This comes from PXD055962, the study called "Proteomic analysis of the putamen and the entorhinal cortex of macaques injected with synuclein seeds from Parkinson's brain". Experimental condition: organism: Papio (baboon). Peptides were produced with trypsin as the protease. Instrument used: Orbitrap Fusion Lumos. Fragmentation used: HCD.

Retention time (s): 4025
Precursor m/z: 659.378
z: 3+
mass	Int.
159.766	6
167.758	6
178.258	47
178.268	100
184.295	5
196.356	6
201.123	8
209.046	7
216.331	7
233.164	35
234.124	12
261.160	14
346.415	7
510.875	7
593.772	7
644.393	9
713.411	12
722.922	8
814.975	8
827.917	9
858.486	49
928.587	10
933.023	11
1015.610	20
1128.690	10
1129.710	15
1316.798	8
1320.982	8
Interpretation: IFSSVQWLSGVKPVLSTK, 90%
PTMs: none; Theoretical neutral mass: 1975.1142 Da; Cleavages seen: 6 of 17; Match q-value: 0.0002; Protein match: (E3-independent) E2 ubiquitin-conjugating enzyme (UBE2O, A0A096NT37); Location: 272-289
Annotation: 644.39 [y6] | 928.59 [y9] | 1015.61 [y10] | 1128.69 [y11] | 814.98 [y15++] | 858.49 [y16++] | 261.16 [b2] | 713.41 [y13-NH3++] | 233.16 [a2]